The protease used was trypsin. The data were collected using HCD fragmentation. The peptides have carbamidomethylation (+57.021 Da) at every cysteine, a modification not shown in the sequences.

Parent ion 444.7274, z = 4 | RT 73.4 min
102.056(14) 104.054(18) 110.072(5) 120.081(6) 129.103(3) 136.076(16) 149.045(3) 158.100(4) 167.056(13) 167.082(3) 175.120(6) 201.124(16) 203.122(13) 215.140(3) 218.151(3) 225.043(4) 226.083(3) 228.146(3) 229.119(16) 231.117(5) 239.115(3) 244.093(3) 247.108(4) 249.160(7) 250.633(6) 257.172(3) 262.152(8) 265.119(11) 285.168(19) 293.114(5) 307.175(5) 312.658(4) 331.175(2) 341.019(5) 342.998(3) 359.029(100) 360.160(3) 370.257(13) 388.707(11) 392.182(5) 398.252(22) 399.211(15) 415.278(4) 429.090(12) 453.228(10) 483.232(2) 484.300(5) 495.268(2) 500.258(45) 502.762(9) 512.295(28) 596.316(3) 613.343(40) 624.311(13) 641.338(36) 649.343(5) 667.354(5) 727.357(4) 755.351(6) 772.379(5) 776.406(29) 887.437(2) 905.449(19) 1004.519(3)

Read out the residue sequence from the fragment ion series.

The precursor ion (m/z 444.7274, charge 4+) has a neutral mass of 1774.880 Da.

We read the y series from the C-terminus, starting from water plus a proton (19.018):
y1 175.120: +156.102 = R
y2 262.152: +87.032 = S
y3 399.211: +137.059 = H
y4 500.258: +101.047 = T
y5 613.343: +113.085 = L/I
y6 776.406: +163.063 = Y
y7 905.449: +129.043 = E
y8 1004.519: +99.070 = V
End of the y ladder to MH+: 771.37 = a gap, left open

From a start of one proton (1.007), the b ions read from the N-terminal end:
b2 228.146: +227.139 = possibly A + R, or L/I + N, or Q + V
b3 285.168: +57.022 = G
b4 398.252: +113.084 = L/I
b5 512.295: +114.043 = N
b6 641.338: +129.043 = E
b7 772.379: +131.041 = M

Together the steps give {227.139}GLNEMVEYLTHSR, with each open stretch written as its mass. L = Leu or Ile.

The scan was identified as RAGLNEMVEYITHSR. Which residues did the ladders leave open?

227.139 = RA (calculated 227.138)
Total: 1774.878 Da calculated, 1774.880 Da from the precursor.

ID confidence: firm, 99%
What each peak is: [(102.06, "Imm-E"), (104.05, "Imm-M"), (110.07, "Imm-H"), (136.08, "Imm-Y"), (175.12, "y1"), (201.12, "internal-VE-CO"), (203.12, "internal-MV-CO"), (215.14, "internal-IT"), (226.08, "internal-NE-H2O"), (228.15, "b2"), (229.12, "internal-VE"), (231.12, "internal-MV"), (239.12, "internal-TH"), (244.09, "internal-NE"), (250.63, "y4^2"), (257.17, "a3"), (262.15, "y2"), (265.12, "internal-EY-CO"), (285.17, "b3"), (293.11, "internal-EY"), (307.18, "y5^2"), (312.66, "b6-NH3^2"), (360.16, "internal-EMV"), (370.26, "a4"), (388.71, "y6^2"), (392.18, "internal-VEY"), (398.25, "b4"), (399.21, "y3"), (453.23, "y7^2"), (483.23, "y4-NH3"), (484.30, "a5"), (495.27, "b5-NH3"), (500.26, "y4"), (502.76, "y8^2"), (512.30, "b5"), (596.32, "y5-NH3"), (613.34, "y5"), (624.31, "b6-NH3"), (641.34, "b6"), (755.35, "b7-NH3"), (772.38, "b7"), (776.41, "y6"), (887.44, "y7-H2O"), (905.45, "y7"), (1004.52, "y8")]